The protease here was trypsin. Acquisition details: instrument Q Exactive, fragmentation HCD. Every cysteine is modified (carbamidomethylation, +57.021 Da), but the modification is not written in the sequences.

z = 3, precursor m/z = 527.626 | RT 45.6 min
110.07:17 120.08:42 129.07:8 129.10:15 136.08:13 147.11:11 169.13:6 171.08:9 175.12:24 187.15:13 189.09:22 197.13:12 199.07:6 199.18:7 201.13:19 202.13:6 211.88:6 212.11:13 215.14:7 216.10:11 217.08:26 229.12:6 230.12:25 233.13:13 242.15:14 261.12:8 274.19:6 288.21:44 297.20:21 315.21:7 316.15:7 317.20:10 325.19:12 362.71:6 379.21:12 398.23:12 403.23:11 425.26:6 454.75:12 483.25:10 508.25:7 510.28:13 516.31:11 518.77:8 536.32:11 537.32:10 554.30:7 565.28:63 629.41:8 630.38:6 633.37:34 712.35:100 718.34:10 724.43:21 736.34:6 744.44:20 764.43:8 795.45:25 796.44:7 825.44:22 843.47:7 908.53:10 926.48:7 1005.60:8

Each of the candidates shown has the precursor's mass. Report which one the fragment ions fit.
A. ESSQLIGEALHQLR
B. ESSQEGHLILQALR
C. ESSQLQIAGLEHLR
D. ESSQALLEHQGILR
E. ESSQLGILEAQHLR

C; ESSQLQIAGLEHLR.

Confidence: very strong, 99%
Assigned peaks:
288.21	y2
217.08	b2
795.45	y7
175.12	y1
189.09	a2
724.43	y6
110.07	Imm-H
242.15	int(IAG)
510.28	y9-NH3^2
398.23	y7^2
325.19	y5-H2O^2
908.53	y8
554.30	y4
199.07	b2-H2O
425.26	y3
362.71	y6^2